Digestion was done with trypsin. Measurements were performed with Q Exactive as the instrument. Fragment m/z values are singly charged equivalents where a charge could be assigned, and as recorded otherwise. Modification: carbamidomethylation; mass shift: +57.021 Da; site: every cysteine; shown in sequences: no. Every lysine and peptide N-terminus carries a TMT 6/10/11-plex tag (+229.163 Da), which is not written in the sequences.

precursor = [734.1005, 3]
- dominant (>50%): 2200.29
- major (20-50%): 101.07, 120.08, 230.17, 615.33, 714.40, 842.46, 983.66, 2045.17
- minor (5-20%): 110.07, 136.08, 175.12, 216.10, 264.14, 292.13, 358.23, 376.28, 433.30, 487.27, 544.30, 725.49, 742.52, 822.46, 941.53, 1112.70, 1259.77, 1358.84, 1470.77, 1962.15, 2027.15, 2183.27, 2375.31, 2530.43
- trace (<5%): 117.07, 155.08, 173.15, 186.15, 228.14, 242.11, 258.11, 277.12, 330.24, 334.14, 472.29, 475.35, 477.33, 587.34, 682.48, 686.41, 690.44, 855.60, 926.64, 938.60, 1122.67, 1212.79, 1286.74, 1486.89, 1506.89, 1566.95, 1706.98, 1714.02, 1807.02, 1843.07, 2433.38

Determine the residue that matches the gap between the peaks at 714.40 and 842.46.
The residue matching the gap of 128.06 is glutamine (Q), residue mass 128.06.

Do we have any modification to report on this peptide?
The answer is no.

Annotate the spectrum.
y1 175.12
y4 742.52
y5 855.60
y6 926.64
y7 983.66
y8 1112.70
y9 1259.77
y10 1358.84
y11 1486.89
y14 1714.02
y15 1843.07
b1 358.23
b2 487.27
b3 544.30
b4 615.33
b5 714.40
b6 842.46
b7 941.53
y4-17 725.49
a1 330.24
a4 587.34
a5 686.41
precursor 2200.29
internal GAV 228.14
internal EGA 258.11
internal FEG 334.14
immonium Q 101.07
immonium F 120.08
cleaved tag 230.17

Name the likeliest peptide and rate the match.
QEGAVQVFEGALPIKR
Conf.: 0.99

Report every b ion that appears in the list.
b1, b2, b3, b4, b5, b6 and b7.